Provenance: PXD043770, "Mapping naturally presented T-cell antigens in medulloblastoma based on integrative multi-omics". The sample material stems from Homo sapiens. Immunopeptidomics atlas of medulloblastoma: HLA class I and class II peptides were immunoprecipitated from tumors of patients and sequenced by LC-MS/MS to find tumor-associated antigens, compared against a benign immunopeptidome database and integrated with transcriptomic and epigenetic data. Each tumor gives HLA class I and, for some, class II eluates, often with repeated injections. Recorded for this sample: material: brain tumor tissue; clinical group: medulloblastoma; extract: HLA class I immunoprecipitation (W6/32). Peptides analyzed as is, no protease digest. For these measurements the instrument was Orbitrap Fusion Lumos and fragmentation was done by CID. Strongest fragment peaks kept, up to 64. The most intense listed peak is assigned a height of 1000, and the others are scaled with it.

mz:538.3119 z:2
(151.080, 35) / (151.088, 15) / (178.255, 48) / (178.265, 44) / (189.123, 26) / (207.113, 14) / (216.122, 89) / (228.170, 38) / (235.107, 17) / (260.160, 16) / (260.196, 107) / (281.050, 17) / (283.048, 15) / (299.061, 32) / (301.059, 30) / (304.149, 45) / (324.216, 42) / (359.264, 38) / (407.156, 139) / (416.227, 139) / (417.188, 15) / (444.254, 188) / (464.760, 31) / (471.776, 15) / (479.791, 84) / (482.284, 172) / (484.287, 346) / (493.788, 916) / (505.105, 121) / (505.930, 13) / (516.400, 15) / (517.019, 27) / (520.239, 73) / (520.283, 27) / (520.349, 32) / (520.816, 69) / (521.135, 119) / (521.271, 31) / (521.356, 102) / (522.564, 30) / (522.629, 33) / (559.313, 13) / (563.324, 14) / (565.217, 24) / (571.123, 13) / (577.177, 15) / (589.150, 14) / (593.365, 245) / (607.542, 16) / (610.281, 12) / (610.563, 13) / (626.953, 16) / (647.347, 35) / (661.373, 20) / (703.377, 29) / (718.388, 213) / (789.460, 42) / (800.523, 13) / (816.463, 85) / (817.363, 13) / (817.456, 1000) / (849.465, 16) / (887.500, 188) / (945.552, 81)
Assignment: M[Oxidation]QSKVLLAVA (confident)
Theoretical neutral mass: 1074.6107 Da
Error: -1.4 ppm
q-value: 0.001
Organism: Homo sapiens
Order taken from the database: M1-Q2, S3-L6
Assigned peaks:
189.123: y2
260.160: y3
444.254: b8^2
493.788: b9^2
703.377: b6
800.523: y8
816.463: b7
887.500: b8
Apparently also in the isolation window: RVIDYAVKI/2 at m/z 538.83, with y2 260.196, y3 359.264, b4 484.287, y5 593.365, b5 647.347, b6 718.388, b7 817.456, b8 945.552